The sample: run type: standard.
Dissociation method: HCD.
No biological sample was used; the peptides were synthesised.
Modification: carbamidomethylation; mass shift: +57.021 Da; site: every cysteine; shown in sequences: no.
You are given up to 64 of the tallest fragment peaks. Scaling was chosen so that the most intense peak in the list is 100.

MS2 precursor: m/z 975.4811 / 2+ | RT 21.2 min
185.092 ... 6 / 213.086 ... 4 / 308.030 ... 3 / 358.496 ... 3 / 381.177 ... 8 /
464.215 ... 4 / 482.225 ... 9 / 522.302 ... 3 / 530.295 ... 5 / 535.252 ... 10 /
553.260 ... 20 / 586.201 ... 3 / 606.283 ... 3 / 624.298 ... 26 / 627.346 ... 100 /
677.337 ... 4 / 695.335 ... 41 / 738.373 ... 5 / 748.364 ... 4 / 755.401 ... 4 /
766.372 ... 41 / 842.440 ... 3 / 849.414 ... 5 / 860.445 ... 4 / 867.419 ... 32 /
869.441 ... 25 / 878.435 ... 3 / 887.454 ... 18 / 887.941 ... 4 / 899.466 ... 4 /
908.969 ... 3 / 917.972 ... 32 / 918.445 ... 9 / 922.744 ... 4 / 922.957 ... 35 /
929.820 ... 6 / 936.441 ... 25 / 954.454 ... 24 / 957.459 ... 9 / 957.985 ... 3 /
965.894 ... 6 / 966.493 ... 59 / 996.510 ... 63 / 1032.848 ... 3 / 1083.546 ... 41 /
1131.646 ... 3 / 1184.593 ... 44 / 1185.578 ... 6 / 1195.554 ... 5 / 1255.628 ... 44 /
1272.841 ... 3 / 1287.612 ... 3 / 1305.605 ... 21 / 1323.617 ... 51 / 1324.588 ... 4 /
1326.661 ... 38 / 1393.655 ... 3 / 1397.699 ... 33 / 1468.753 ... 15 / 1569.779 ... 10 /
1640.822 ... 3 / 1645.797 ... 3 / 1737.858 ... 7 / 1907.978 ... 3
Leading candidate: DPPATAAAATSPGSQPPKQAS (prob. 99%)
Chemical formula: C82H132N24O31 | Precursor error: -0.7 ppm | Share of listed intensity explained: 86% | Backbone bonds with an ion: 19 of 20 | Precursor neutral mass: 1948.948 Da | Order taken from the database: P17-K18
Fragment assignments: y6 = 627.346, y10 = 996.510, b15 = 1323.617, y12 = 1184.593, y13 = 1255.628, b8 = 695.335, b9 = 766.372, y11 = 1083.546, y14 = 1326.661, b20++ = 922.957, y15 = 1397.699, y20++ = 917.972, b10 = 867.419, b7 = 624.298, b11-H2O = 936.441, y19++ = 869.441, b11 = 954.454, b15-H2O = 1305.605, b6 = 553.260, b19++ = 887.454, y16 = 1468.753, b6-H2O = 535.252, y17 = 1569.779, b5 = 482.225, b4 = 381.177, y19 = 1737.858, a2 = 185.092, b10-H2O = 849.414, y5 = 530.295, b14 = 1195.554, y7-NH3 = 738.373, y9 = 899.466, b5-H2O = 464.215, b9-H2O = 748.364, y19-H2O++ = 860.445, y7 = 755.401, b2 = 213.086, y18 = 1640.822, y20-H2O++ = 908.969, b7-H2O = 606.283, b19-H2O++ = 878.435, int. PPKQA = 522.302, b18 = 1645.797, y8 = 842.440